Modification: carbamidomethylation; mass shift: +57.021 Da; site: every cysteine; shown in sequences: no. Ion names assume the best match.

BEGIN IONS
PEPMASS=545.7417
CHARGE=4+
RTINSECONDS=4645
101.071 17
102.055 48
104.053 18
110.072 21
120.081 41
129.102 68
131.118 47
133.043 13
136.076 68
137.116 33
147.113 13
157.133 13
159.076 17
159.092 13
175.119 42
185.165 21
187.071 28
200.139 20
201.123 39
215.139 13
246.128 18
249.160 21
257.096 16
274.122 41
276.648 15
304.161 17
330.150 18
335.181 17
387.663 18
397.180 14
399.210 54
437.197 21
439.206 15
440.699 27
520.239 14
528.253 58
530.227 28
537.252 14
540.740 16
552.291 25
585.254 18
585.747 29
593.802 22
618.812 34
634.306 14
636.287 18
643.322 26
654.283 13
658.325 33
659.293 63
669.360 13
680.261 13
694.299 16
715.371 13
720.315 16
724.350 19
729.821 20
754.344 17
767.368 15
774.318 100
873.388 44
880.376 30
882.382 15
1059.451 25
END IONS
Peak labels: y(1) +R = 175.119, y(3) +SH = 399.210, y(4) +E = 528.253, y(5) +M = 659.293, y(5)^2+ = 330.150, y(6) +D = 774.318, y(6)^2+ = 387.663, y(7) +V = 873.388, y(7)^2+ = 437.197, y(9) +GE = 1059.451, y(9)^2+ = 530.227, y(12)^2+ +AEQ = 694.299, y(15)^2+ +KEN[+0.9840] = 880.376, b(2) +LC = 274.122, b(6)^2+ = 397.180, b(11)^2+ = 654.283, y(10)-H2O^2+ = 585.254, y(10)-NH3^2+ = 585.747, a(2) = 246.128, int. N[+0.9840]A-CO = 159.076, int. N[+0.9840]A = 187.071, int. FKEN[+0.9840] = 520.239, imm. Q = 101.071, imm. E = 102.055, imm. M = 104.053, imm. H = 110.072, imm. F = 120.081, imm. C(cam) = 133.043
Top hit: LCFKEN[+0.9840]AEQGEVDMESHR
Conf.: 98%
Elemental formula: C89H138N26O34S2
Monoisotopic mass: 2178.9310 Da
Precursor error: +3.1 ppm
Matched intensity: 51%
Bond coverage: 10 of 17
Protein: CD99 antigen (CD99, P14209)
Position in protein: 153-170
Protein's organism: Homo sapiens
Measured neutral mass: 2178.938 Da

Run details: Biological source: Homo sapiens. The sample: material: prostate tissue, FFPE radical prostatectomy; extract: whole cell protein extract, FASP digest; method: super-SILAC spike-in, SAX fractionation, Q Exactive. The digest was prepared with trypsin. Precursor fragmentation: HCD.